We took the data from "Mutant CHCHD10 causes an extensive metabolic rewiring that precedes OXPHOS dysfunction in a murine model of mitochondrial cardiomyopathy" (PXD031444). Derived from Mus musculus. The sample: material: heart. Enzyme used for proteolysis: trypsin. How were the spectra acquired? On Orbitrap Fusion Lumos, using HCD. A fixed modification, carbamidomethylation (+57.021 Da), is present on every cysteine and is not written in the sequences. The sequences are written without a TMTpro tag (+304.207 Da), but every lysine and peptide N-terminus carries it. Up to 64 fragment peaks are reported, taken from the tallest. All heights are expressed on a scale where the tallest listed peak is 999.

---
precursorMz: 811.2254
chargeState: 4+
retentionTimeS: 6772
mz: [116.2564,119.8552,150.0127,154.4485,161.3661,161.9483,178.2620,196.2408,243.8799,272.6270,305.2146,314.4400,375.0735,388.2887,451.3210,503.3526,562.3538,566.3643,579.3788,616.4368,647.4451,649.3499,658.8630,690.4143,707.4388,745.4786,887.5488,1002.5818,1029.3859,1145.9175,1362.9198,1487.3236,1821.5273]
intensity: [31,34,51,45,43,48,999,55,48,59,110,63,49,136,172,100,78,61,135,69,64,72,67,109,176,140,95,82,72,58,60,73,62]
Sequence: VVLEAADETTLKELAETLQQK
ID confidence: 0.90
Next best: none close
Elemental formula: C125[13C]21H248N28[15N]6O46
Error: +2.7 ppm
Explained intensity: 38%
Bonds covered: 8 of 20
Observed mass: 3240.872 Da
Explained peaks:
305.2146: intact tag
451.3210: y1+
503.3526: b2+
562.3538: y2-NH3+
579.3788: y2+
616.4368: b3+
647.4451: int. TLK
690.4143: y3-NH3+
707.4388: y3+
745.4786: b4+
887.5488: b6+
1002.5818: b7+